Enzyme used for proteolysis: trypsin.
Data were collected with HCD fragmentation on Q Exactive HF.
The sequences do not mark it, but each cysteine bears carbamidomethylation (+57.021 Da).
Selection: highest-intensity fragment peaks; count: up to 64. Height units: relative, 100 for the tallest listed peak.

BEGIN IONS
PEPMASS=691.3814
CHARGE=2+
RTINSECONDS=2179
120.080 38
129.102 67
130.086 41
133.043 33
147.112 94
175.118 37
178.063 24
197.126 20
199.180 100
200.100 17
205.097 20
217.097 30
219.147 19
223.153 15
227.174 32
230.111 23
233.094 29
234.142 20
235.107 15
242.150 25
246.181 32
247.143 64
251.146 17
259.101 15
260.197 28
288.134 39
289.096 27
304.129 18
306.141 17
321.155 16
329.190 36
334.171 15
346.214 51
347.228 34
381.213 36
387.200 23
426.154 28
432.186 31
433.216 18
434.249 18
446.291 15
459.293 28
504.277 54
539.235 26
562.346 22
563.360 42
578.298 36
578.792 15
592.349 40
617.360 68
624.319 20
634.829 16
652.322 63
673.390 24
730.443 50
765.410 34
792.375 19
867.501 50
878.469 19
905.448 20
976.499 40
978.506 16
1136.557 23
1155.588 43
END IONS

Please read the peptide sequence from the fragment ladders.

A precursor at m/z 691.3814 with charge 2+ means a neutral mass of 1380.748 Da.

y ladder from the C-terminus, baseline water + proton = 19.018:
y1 147.112: +128.094 = K
y2 246.181: +99.069 = V
y? 504.277: +258.096 = tentatively E + E
y? 617.360: +113.083 = L/I
y? 730.443: +113.083 = L/I
y? 867.501: +137.058 = H
y? 1155.588: +288.087 = a gap that may be C(+57.02) + Q (this step gives no order)
MH+ exceeds the last y ion by 226.17, corresponding to tentatively L/I + L/I

b fragments, read from the N-terminus, starting with one proton (1.007):
b2 227.174: +226.167 = tentatively L/I + L/I
b3 387.200: +160.026 = C(+57.02)
b5 652.322: +265.122 = a gap that may be H + Q (this step gives no order)
b6 765.410: +113.088 = L/I

Between the cleavages of b 387.200 and y 867.501, by the precursor mass: 128.06 = Q

Partial sequence: [gap 226.167]CQHLL[gap 258.096]VK. L is written for L/I.

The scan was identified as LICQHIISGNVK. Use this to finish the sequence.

LI accounts for the 226.167 gap (calc. 226.168).
SGN accounts for the 258.096 gap (calc. 258.096).
Its calculated mass is 1380.755 Da, and the precursor gives 1380.748.

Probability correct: 0.99
Interpreted peaks: y1-H2O 129.102 | y1-NH3 130.086 | imm C(cam) 133.043 | y1 147.112 | a2 199.180 | b2 227.174 | y2 246.181 | int(SGN) 259.101 | b3 387.200 | int(CQH) 426.154 | y5 504.277 | int(ICQH) 539.235 | y10 2+ 578.298 | y6 617.360 | b5 652.322 | y7 730.443 | b6 765.410 | y8 867.501 | y10 1155.588